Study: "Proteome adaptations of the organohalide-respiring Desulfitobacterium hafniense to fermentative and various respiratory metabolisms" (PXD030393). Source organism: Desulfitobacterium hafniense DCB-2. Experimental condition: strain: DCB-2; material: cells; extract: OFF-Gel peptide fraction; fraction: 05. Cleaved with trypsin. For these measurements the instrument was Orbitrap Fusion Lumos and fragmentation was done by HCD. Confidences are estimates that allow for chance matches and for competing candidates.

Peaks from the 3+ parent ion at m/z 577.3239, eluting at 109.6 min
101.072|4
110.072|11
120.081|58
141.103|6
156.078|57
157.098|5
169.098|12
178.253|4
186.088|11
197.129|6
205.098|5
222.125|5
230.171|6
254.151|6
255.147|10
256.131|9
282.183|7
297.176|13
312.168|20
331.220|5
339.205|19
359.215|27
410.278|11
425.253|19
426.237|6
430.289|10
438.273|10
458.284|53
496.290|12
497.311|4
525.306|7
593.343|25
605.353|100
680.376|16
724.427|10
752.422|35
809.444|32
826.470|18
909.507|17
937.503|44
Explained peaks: {"156.08": "y1+ +H", "255.15": "y2+ +V", "312.17": "y3+ +G", "425.25": "y4+ +L", "496.29": "y5+ +A", "593.34": "y6+ +P", "297.18": "y6++", "680.38": "y7+ +S", "359.22": "b1+ +(tmt)-E", "458.28": "b2+ +V", "605.35": "b3+ +F", "752.42": "b4+ +F", "809.44": "b5+ +G", "937.50": "b6+ +Q", "331.22": "a1+", "430.29": "a2+", "724.43": "a4+", "909.51": "a6+", "141.10": "internal PA-CO", "157.10": "internal GV", "169.10": "internal PA", "186.09": "internal GQ", "205.10": "internal FG", "256.13": "internal SPA", "282.18": "internal PAL", "339.21": "internal PALG", "426.24": "internal QISP", "438.27": "internal PALGV", "101.07": "imm Q", "110.07": "imm H", "120.08": "imm F", "230.17": "intact tag"}
What it could be:
1) (tmt)-EVFFGQISPALGVH [0.99]
Formula: C79[13C]4H125N18[15N]O21
Mass error: +5.6 ppm
Explained intensity: 92%
Cleavages seen: 13 of 13
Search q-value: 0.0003
Source protein: DegV family protein (Dhaf_2816, B8FXC1)
Residues whose order the peaks leave open: none